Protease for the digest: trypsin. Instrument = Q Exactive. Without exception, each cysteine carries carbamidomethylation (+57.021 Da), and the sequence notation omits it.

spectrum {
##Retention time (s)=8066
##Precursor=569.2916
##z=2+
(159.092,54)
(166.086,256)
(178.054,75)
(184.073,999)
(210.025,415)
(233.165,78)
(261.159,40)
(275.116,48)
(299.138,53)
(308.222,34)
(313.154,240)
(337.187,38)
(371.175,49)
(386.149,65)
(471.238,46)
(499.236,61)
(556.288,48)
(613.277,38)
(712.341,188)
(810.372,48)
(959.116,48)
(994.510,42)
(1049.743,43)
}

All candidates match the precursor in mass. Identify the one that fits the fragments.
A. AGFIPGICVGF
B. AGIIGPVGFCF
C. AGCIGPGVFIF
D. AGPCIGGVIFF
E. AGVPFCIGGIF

Option D, AGPCIGGVIFF. Match counts for b and y ions: 1 for A, 1 for B, 3 for C, 6 for D and 1 for E.

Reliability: near certain
Peak labels:
y1	166.086
y2	313.154
internal-PCI	371.175
b4	386.149
a5	471.238
b5	499.236
b7	613.277
b8	712.341